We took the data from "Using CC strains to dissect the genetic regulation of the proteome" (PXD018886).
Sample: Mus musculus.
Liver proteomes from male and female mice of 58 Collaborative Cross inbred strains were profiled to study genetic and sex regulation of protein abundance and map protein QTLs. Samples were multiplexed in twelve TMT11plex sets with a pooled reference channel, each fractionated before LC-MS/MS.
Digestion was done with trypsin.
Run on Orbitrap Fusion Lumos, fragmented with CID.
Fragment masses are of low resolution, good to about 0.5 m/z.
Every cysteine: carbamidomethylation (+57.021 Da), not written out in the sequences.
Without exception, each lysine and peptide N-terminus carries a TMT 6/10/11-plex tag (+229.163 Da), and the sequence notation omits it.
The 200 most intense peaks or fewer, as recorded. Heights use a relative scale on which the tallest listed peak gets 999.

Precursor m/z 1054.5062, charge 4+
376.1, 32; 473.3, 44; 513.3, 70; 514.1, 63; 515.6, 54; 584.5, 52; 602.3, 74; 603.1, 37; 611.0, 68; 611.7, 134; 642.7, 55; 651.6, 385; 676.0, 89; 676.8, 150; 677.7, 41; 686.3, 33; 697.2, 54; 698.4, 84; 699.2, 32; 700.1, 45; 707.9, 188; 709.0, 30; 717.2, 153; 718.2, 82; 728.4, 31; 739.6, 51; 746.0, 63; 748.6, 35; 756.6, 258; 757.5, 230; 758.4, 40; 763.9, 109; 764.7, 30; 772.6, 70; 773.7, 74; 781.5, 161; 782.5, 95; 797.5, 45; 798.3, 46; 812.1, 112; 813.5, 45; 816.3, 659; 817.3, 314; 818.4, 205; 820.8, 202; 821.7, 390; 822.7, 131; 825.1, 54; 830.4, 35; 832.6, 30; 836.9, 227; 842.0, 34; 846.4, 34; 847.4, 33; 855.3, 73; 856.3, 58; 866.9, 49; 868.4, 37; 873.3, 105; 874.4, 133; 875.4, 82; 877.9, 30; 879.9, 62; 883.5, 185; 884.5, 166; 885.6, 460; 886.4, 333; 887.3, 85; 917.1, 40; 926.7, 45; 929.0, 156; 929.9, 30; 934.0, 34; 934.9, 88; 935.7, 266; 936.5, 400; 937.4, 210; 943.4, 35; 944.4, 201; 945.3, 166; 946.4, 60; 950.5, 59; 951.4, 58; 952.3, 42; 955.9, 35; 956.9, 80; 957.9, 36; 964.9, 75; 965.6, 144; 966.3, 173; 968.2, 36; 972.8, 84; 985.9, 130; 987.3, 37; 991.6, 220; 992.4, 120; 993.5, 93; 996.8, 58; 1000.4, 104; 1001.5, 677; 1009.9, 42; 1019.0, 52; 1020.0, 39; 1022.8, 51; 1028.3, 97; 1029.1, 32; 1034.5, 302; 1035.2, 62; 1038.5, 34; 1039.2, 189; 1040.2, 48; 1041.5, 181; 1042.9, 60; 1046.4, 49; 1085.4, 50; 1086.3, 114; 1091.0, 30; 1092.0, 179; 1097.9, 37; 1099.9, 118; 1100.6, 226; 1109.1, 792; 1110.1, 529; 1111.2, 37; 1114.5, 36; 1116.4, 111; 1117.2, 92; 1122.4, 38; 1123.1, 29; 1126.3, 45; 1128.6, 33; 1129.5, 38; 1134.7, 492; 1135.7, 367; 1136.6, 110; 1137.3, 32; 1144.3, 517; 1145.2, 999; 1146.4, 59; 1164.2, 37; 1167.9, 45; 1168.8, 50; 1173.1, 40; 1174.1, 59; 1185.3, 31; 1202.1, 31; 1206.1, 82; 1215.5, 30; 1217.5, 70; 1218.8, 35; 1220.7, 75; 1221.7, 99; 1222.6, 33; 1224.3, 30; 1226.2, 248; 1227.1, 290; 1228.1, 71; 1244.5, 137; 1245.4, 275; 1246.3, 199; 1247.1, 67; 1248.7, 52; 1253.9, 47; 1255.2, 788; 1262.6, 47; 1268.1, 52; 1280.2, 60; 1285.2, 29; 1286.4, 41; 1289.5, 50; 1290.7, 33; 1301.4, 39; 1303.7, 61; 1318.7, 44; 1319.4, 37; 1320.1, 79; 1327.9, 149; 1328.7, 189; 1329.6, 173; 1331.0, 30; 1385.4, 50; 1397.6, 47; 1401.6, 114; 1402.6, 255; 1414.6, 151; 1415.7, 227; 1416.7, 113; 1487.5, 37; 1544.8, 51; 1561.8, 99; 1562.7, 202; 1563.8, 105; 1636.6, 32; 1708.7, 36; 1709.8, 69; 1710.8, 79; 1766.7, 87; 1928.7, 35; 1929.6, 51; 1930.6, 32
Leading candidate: NEEDVGAGDQGLM(ox)FGYATDETEECMPLTIVLAHK
Confidence in the match: firm, 99%
PTMs: oxidation on M13
Formula: C175[13C]8H286N42[15N]2O63S3
Precursor mass error: +1.4 ppm
Protein match: S-adenosylmethionine synthase isoform type-1 (Mat1a, Q91X83)
Organism: Mus musculus
Precursor neutral mass: 4213.996 Da
Ions assigned: 473.3 [b2], 513.3 [y2], 602.3 [b3], 603.1 [b3 13C], 651.6 [b11^2+], 717.2 [b4], 718.2 [b4 13C], 756.6 [y11^2+], 816.3 [b5], 817.3 [b5 13C], 873.3 [b6], 885.6 [y21^3+ or y13^2+], 944.4 [b7], 1001.5 [b8], 1116.4 [b9], 1117.2 [b9 13C], 1144.3 [y18^2+], 1244.5 [b10], 1301.4 [b11], 1327.9 [y21^2+], 1401.6 [y22^2+], 1414.6 [b12], 1561.8 [b13], 1708.7 [b14], 1928.7 [b16], 1929.6 [b16 13C]